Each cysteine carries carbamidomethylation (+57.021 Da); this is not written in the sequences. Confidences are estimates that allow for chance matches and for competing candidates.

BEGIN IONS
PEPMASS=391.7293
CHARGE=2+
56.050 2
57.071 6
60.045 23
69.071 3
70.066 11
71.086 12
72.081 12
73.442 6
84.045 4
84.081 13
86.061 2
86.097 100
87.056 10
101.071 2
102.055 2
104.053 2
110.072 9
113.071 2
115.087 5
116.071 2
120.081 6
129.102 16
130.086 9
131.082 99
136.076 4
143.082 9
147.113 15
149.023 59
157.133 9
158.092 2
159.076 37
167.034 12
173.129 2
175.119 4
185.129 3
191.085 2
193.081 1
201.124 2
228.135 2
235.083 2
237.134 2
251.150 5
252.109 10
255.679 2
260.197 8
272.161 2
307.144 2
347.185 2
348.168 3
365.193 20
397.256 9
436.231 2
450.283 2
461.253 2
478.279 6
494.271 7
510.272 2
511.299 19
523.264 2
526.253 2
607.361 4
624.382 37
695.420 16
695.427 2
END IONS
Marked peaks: a1 at 60.045, imm. K-NH3 at 84.081, imm. L/I at 86.097, imm. N at 87.056, imm. H at 110.072, y1-H2O at 129.102, y1-NH3 at 130.086, a2 at 131.082, y1 at 147.113, int AI-CO at 157.133, b2 at 159.076, int AI at 185.129, int IN at 228.135, int HL at 251.150, int NH at 252.109, y2 at 260.197, b3 at 272.161, int INH at 365.193, y3 at 397.256, int AINH at 436.231, int INHL at 478.279, y4-NH3 at 494.271, y4 at 511.299, b5 at 523.264, y5-NH3 at 607.361, y5 at 624.382, y6 at 695.420
Candidate sequences: {"SAINHLK": "firm, 98%"}
Cleavages seen: 6 of 6
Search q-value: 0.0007

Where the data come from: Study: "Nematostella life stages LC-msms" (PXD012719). The sample derives from Nematostella vectensis. Proteolysis: trypsin. The instrument was Q Exactive. The software merged each recognised isotope cluster into one peak at charge 1.